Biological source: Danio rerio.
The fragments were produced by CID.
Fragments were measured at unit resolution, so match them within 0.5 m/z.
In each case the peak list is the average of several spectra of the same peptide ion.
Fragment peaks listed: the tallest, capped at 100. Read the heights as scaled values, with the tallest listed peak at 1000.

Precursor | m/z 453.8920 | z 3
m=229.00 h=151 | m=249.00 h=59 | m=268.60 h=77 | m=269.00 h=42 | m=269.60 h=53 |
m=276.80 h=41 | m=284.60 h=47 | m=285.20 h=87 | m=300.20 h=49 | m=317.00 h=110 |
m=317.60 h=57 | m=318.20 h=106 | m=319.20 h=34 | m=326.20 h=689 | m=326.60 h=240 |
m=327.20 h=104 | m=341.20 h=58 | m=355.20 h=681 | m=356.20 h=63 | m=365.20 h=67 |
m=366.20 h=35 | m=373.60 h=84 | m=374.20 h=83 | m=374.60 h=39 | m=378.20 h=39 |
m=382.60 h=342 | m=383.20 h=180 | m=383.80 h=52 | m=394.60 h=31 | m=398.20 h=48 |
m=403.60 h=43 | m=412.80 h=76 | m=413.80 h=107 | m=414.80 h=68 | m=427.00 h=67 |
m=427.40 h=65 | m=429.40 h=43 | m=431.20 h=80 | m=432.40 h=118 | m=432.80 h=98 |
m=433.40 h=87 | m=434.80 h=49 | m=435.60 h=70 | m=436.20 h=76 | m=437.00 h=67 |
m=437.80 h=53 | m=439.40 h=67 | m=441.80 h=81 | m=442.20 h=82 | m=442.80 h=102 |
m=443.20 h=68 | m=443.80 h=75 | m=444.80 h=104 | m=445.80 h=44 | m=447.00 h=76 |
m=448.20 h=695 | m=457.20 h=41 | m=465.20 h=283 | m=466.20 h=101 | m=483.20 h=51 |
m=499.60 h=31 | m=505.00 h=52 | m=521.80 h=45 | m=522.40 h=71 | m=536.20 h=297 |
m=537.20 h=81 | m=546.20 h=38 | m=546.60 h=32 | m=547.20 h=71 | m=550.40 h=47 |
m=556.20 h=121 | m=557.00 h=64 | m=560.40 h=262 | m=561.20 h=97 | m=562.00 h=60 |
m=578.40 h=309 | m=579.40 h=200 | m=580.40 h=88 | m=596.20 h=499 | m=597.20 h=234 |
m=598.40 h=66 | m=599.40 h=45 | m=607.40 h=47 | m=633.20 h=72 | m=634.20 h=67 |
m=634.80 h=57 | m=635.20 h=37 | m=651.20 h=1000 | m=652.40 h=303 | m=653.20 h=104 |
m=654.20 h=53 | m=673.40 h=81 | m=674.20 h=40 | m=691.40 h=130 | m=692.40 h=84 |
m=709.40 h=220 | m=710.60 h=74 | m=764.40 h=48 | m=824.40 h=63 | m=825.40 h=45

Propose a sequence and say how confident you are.
FTFSLLDAM[+15.9949]NGK (confident, 99%)

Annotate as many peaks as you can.
318.20,y3
465.20,y4
536.20,y5
651.20,y6
326.20,y6++
764.40,y7
382.60,y7++
556.20,y10++
249.00,b2
483.20,b4
596.20,b5
709.40,b6
355.20,b6++
824.40,b7
378.20,b3-H2O
691.40,b6-H2O
466.20,y4 M+1
537.20,y5 M+1
597.20,b5 M+1
710.60,b6 M+1

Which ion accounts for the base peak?
At m/z 651.20: y6, corresponding to the last 6 residues (DAMNGK), charge 1+.

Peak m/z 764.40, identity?
The m/z 764.40 peak is y7, meaning the last 7 residues (LDAMNGK), charge 1+.

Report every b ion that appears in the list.
b2, b4, b5, b6 and b7.

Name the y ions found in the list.
y3, y4, y5, y6, y7 and y10.